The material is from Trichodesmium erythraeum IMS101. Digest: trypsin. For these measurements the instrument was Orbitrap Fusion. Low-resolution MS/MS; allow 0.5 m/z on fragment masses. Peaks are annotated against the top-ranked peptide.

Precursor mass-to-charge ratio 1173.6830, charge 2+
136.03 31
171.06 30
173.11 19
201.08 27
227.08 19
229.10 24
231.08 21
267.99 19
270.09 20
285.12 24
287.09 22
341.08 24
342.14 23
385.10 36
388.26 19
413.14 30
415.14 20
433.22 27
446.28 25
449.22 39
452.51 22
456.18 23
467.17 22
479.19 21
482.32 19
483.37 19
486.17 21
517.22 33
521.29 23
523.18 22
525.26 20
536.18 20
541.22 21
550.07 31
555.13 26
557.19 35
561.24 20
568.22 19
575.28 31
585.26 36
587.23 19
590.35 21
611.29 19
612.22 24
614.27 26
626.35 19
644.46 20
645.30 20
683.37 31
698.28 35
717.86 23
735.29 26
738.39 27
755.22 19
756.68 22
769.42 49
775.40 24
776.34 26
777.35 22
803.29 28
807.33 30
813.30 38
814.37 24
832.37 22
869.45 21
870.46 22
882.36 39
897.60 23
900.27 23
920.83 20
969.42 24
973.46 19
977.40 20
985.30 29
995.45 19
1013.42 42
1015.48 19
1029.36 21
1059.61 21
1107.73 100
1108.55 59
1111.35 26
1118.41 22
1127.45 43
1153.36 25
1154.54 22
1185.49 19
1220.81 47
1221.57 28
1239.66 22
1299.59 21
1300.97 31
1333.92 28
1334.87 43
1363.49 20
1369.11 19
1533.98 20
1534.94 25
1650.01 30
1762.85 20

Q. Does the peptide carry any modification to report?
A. No, nothing to report.

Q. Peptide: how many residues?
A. The peptide has 21 residues.

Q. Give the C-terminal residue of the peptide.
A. Residue: arginine (R).

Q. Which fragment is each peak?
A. 769.42 [y7], 897.60 [y8 +K], 1107.73 [y10 +PL], 1220.81 [y11 +L], 1333.92 [y12 +I], 1533.98 [y14 +SI], 585.26 [b5], 698.28 [b6 +I], 813.30 [b7 +D], 900.27 [b8 +S], 1013.42 [b9 +I], 1239.66 [b11 +IL], 270.09 [y2-H2O], 201.08 [b2-H2O], 568.22 [b5-NH3], 882.36 [b8-H2O], 995.45 [b9-H2O], 557.19 [a5], 814.37 [b7 iso1], 1108.55 [y10 iso1]

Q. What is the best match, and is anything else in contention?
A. FADNHIDSIILPLKPGTLLLR (0.99)